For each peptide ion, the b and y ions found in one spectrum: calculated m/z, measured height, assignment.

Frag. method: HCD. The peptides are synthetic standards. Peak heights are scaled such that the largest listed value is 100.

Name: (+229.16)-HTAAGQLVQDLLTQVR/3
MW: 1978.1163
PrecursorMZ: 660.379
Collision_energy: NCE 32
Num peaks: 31
175.119 6 y1
234.642 2 b2^2+
270.161 4 b3^2+
274.187 4 y2
305.679 7 b4^2+
334.190 4 b5^2+
367.229 3 b1
398.219 100 b6^2+
402.246 6 y3
454.761 58 b7^2+
468.277 2 b2
486.777 2 y8^2+
503.294 23 y4
504.295 14 b8^2+
539.314 6 b3
568.325 3 b9^2+
610.351 7 b4
616.378 23 y5
625.838 24 b10^2+
667.372 10 b5
682.380 4 b11^2+
729.462 20 y6
738.922 1 b12^2+
795.431 38 b6
844.489 33 y7
908.515 21 b7
972.547 61 y8
1007.584 10 b8
1071.616 21 y9
1184.700 6 y10
1250.669 2 b10

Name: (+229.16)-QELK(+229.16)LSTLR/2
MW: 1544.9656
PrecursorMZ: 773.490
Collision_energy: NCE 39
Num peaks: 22
175.119 100 y1
288.203 14 y2
358.229 49 b1
389.251 10 y3
476.283 13 y4
479.310 18 b4^2+
487.271 52 b2
530.358 17 y7^2+
535.852 13 b5^2+
579.368 24 b6^2+
589.367 17 y5
594.879 4 y8^2+
600.355 23 b3
629.892 22 b7^2+
686.434 19 b8^2+
946.625 9 y6
957.613 21 b4
1059.709 20 y7
1070.697 5 b5
1157.729 6 b6
1188.751 24 y8
1371.861 22 b8

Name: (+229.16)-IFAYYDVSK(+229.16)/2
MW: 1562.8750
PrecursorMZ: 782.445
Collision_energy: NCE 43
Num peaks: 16
343.254 100 b1
376.276 38 y1
463.308 48 y2
490.323 79 b2
561.360 67 b3
562.376 58 y3
677.403 18 y4
724.423 25 b4
840.466 15 y5
887.486 6 b5
1002.513 33 b6
1003.530 19 y6
1074.567 8 y7
1101.582 4 b7
1188.614 2 b8
1221.635 9 y8

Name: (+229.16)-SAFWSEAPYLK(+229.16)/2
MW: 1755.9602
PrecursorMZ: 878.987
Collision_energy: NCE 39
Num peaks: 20
317.202 42 b1
376.276 74 y1
388.239 70 b2
489.360 36 y2
535.308 72 b3
652.423 9 y3
721.387 32 b4
749.476 100 y4
808.419 24 b5
820.513 35 y5
937.462 50 b6
949.556 10 y6
1008.499 39 b7
1036.588 20 y7
1105.552 3 b8
1222.667 10 y8
1268.615 6 b9
1369.735 4 y9
1381.699 3 b10
1440.772 2 y10

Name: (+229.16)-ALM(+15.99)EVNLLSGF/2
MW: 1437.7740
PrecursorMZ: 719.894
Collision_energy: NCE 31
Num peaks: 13
166.086 21 y1
223.108 13 y2
301.207 2 b1
310.140 11 y3
414.291 5 b2
423.224 4 y4
561.327 12 b3
690.369 47 b4
789.438 31 b5
903.481 100 b6
1016.565 56 b7
1129.649 16 b8
1216.681 1 b9

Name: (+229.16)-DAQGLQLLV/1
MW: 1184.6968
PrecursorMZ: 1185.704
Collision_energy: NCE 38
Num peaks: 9
231.170 2 y2
345.197 62 b1
416.234 43 b2
544.293 63 b3
601.314 100 b4
714.398 70 b5
842.457 93 b6
955.541 23 b7
1068.625 5 b8

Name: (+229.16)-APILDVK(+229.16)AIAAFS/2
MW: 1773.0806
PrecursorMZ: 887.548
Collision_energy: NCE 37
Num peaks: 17
253.118 3 y2
301.207 100 b1
398.260 6 b2
511.344 12 b3
598.394 26 b7^2+
624.428 8 b4
633.913 46 b8^2+
690.455 44 b9^2+
725.974 52 b10^2+
739.455 35 b5
761.492 37 b11^2+
835.026 9 b12^2+
838.524 6 b6
936.572 7 y7
1035.640 9 y8
1263.751 3 y10
1473.888 6 y12

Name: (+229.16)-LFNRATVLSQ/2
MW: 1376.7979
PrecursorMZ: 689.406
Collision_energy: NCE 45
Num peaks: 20
147.076 74 y1
234.108 60 y2
343.254 100 b1
347.193 3 y3
416.256 9 b5^2+
446.261 1 y4
466.779 36 b6^2+
490.323 64 b2
516.314 18 b7^2+
547.309 1 y5
572.856 7 b8^2+
604.366 47 b3
616.372 5 b9^2+
618.346 2 y6
760.467 10 b4
774.447 13 y7
831.504 7 b5
932.552 15 b6
1031.620 11 b7
1035.558 14 y9

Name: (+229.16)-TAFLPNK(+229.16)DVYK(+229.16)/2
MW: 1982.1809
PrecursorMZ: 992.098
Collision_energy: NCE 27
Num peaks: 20
331.218 17 b1
376.276 34 y1
402.255 25 b2
539.339 24 y2
549.323 45 b3
638.407 60 y3
661.398 49 y7^2+
662.407 100 b4
673.398 32 b8^2+
717.940 22 y8^2+
722.932 10 b9^2+
753.434 8 y4
791.474 10 y9^2+
804.464 20 b10^2+
826.992 20 y10^2+
1321.788 81 y7
1345.788 34 b8
1434.872 15 y8
1581.940 8 y9
1652.978 10 y10

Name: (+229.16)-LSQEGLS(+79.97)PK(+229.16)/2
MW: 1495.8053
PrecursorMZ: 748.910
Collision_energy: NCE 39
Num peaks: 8
343.254 42 b1
376.276 36 y1
430.286 23 b2
473.328 100 y2
558.345 19 b3
687.387 23 b4
744.409 21 b5
857.493 11 b6